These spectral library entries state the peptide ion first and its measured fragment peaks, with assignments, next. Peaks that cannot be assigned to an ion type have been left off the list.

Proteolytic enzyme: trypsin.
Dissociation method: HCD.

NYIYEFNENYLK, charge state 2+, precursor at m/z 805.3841
mass:249.16, intensity:120, label:int(YI-28)
mass:250.12, intensity:999, label:a2
mass:260.11, intensity:41, label:b2-18
mass:260.20, intensity:81, label:y2
mass:261.09, intensity:34, label:b2-17
mass:277.15, intensity:52, label:int(YI)
mass:278.11, intensity:474, label:b2
mass:391.20, intensity:394, label:b3
mass:423.26, intensity:36, label:y3
mass:537.30, intensity:104, label:y4
mass:780.39, intensity:46, label:y6
mass:910.43, intensity:41, label:y7-17
mass:927.45, intensity:206, label:y7
mass:1039.47, intensity:45, label:y8-17
mass:1056.50, intensity:245, label:y8
mass:1202.54, intensity:66, label:y9-17
mass:1219.56, intensity:492, label:y9
mass:1332.64, intensity:185, label:y10
Assignment confidence: 99%

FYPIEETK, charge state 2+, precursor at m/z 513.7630
mass:120.08, intensity:821, label:immonium F
mass:129.10, intensity:294, label:y1-18
mass:130.09, intensity:146, label:y1-17
mass:136.08, intensity:999, label:immonium Y
mass:147.11, intensity:276, label:y1
mass:183.15, intensity:253, label:int(PI-28)
mass:211.14, intensity:93, label:int(PI)
mass:248.16, intensity:131, label:y2
mass:283.14, intensity:616, label:a2
mass:340.19, intensity:105, label:int(PIE)
mass:358.70, intensity:255, label:y6^2
mass:377.21, intensity:94, label:y3
mass:469.23, intensity:144, label:int(PIEE)
mass:488.24, intensity:77, label:y4-18
mass:506.25, intensity:239, label:y4
mass:619.33, intensity:164, label:y5
mass:716.39, intensity:578, label:y6
Assignment confidence: 99%